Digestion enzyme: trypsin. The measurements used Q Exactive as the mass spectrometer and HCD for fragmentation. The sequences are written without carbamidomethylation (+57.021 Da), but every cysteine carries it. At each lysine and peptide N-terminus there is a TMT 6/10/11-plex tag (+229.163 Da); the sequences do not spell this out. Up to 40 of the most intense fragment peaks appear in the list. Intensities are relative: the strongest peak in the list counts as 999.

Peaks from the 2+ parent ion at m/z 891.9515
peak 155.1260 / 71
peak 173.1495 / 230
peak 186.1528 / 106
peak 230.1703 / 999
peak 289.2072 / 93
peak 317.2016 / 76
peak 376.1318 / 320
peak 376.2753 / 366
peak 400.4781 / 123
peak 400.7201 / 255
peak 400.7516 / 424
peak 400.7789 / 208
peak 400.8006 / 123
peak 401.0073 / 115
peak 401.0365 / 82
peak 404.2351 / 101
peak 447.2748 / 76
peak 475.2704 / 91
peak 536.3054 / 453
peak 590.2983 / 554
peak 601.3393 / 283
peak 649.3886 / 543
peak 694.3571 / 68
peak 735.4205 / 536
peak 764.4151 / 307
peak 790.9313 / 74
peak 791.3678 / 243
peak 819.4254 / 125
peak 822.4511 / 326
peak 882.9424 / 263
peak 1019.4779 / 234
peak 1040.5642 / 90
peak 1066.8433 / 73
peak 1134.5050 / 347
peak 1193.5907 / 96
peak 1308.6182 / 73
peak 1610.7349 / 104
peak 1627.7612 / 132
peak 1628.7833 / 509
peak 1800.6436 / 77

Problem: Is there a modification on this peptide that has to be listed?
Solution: No, nothing to report.

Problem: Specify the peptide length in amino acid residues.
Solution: 12 amino acid residues.

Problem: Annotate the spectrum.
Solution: 376.2753: y1; 536.3054: y2; 649.3886: y3; 764.4151: y4; 1193.5907: y8; 1308.6182: y9; 317.2016: b1; 404.2351: b2; 475.2704: b3; 590.2983: b4; 791.3678: b6; 1019.4779: b8; 1134.5050: b9; 289.2072: a1; 447.2748: a3; 882.9424: p-H2O²⁺; 230.1703: intact tag

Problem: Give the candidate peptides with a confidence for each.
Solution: SSADSNLDDICK 99%